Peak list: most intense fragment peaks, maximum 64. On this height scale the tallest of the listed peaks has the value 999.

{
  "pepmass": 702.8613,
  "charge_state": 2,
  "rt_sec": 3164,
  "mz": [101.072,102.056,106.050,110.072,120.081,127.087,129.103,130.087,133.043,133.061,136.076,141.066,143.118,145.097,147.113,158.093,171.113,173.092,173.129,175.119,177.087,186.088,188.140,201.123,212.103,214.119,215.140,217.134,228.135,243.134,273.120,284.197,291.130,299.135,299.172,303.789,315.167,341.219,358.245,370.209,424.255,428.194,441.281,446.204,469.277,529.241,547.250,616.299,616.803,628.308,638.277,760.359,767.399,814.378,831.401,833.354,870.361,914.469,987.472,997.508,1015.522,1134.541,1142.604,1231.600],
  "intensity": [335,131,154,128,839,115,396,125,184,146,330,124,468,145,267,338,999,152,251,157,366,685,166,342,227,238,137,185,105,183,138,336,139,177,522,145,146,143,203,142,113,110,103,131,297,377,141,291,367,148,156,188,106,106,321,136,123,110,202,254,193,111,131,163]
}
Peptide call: AVLGQPNSFTVNAS (confidence 0.99)
PTMs: none; Chemical formula: C61H97N17O21; Error: +2.5 ppm; Intensity explained: 41%; Backbone bonds with an ion: 10 of 13; Observed mass: 1403.708 Da
Peak annotations:
| m/z | ion |
|---|---|
| 106.050 | y1 +S |
| 177.087 | y2 +A |
| 291.130 | y3 +N |
| 171.113 | b2 +AV |
| 284.197 | b3 +L |
| 341.219 | b4 +G |
| 469.277 | b5 +Q |
| 767.399 | b8 +PNS |
| 914.469 | b9 +F |
| 1015.522 | b10 +T |
| 273.120 | y3-H2O |
| 997.508 | b10-H2O |
| 143.118 | a2 |
| 441.281 | a5 |
| 299.135 | PNS internal |
| 299.172 | LGQ internal |
| 315.167 | TVN internal |
| 446.204 | PNSF internal |
| 547.250 | PNSFT internal |
| 101.072 | immonium Q |
| 120.081 | immonium F |

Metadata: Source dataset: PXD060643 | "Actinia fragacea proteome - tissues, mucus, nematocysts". Species: Actinia fragacea. Conditions of this sample: extract: SDT buffer protein extract, trypsin digest. Digestion protease: trypsin. Instrument used: Q Exactive HF. Fragmentation used: HCD.